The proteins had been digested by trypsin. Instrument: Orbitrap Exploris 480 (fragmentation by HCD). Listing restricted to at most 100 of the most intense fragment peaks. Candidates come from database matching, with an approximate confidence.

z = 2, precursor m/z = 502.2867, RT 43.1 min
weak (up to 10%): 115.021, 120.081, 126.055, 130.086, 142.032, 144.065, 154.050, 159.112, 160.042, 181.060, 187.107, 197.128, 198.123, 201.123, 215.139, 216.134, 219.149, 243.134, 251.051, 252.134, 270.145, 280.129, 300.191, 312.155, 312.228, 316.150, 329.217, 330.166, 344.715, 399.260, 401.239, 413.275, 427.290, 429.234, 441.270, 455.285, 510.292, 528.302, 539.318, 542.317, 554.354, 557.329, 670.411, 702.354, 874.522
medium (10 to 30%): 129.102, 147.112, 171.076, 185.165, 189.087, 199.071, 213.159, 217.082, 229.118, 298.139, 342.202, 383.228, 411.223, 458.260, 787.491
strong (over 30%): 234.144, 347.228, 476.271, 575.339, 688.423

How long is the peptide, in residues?
It contains 9 residues.

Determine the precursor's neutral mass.
M = (m/z − 1.00728) × 2 = 1002.559 Da.

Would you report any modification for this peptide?
No reportable modification.

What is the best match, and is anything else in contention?
ESVIVEISK
Assignment confidence: confident
Next best: -

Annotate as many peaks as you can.
m/z 575.34: y5
m/z 688.42: y6
m/z 234.14: y2
m/z 476.27: y4
m/z 347.23: y3
m/z 199.07: b2-H2O
m/z 185.17: internal-VI-CO
m/z 342.20: internal-IVE
m/z 213.16: internal-VI
m/z 229.12: internal-VE
m/z 189.09: a2
m/z 298.14: b3-H2O
m/z 787.49: y7
m/z 217.08: b2
m/z 458.26: y4-H2O
m/z 411.22: b4-H2O
m/z 147.11: y1
m/z 129.10: y1-H2O
m/z 159.11: internal-SV-CO
m/z 216.13: y2-H2O
m/z 429.23: b4
m/z 441.27: internal-VIVE
m/z 316.15: b3
m/z 874.52: y8
m/z 201.12: internal-IS
m/z 130.09: y1-NH3
m/z 455.29: internal-IVEI
m/z 215.14: internal-EI-CO
m/z 344.72: y6++
m/z 187.11: internal-SV
m/z 510.29: b5-H2O
m/z 557.33: y5-H2O
m/z 312.16: internal-EIS-H2O
m/z 670.41: y6-H2O
m/z 243.13: internal-EI
m/z 330.17: internal-EIS
m/z 329.22: y3-H2O
m/z 300.19: internal-SVI
m/z 312.23: internal-VIV
m/z 528.30: b5
m/z 401.24: a4
m/z 399.26: internal-SVIV

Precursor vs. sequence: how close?
Using the theoretical m/z of 502.2871, one obtains an error of -0.9 ppm.

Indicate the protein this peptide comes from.
Beta-conglycinin alpha subunit 1 (CG-3, P0DO16, Glycine max), residues 373 to 381 (other genes whose proteins hold it: 11).

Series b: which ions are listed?
b2, b3, b4 and b5.